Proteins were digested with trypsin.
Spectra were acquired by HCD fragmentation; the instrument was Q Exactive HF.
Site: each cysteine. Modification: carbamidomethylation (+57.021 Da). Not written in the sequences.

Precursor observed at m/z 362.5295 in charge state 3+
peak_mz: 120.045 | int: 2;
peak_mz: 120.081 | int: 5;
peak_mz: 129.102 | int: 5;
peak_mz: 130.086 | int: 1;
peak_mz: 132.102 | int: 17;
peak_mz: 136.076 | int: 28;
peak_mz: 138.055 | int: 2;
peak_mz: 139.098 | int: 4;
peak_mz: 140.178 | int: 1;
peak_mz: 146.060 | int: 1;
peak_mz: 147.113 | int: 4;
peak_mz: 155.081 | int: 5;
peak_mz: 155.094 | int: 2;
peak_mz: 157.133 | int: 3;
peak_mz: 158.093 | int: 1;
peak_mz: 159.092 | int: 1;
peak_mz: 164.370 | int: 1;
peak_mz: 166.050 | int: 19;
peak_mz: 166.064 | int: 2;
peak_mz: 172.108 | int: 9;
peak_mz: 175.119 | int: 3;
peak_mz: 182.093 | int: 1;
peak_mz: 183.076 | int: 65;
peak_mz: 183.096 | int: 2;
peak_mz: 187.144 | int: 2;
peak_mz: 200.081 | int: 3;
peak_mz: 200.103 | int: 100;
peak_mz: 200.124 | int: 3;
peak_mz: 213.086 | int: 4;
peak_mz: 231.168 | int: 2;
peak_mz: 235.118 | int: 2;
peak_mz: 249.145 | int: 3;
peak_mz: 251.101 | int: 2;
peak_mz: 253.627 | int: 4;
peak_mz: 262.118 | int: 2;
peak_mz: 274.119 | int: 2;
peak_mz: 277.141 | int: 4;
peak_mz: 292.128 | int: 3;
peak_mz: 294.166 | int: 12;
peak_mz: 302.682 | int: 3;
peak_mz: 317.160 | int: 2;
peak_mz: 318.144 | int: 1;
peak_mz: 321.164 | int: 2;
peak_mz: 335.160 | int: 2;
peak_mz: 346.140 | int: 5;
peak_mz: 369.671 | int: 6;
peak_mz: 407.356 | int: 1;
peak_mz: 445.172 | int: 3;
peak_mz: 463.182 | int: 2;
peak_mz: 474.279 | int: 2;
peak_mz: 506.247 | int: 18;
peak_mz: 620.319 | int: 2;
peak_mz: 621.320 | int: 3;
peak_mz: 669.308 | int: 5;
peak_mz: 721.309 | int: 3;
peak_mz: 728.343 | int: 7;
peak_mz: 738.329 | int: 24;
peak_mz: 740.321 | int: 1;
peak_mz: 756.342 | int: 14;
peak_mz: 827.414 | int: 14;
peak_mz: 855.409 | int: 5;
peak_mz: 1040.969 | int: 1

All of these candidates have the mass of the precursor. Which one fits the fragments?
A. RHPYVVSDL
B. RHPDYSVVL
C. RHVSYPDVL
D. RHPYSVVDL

Answer: B
Matched ions (b and y): 2 for A, 9 for B, 4 for C and 3 for D.

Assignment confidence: 99%
Marked peaks:
- 136.076: immonium Y
- 738.329: b6-H2O
- 506.247: b4
- 132.102: y1
- 827.414: a7
- 756.342: b6
- 294.166: b2
- 728.343: a6
- 369.671: b6-H2O++
- 855.409: b7
- 669.308: b5
- 253.627: b4++
- 277.141: b2-NH3
- 231.168: y2
- 335.160: b5++
- 463.182: int PDYS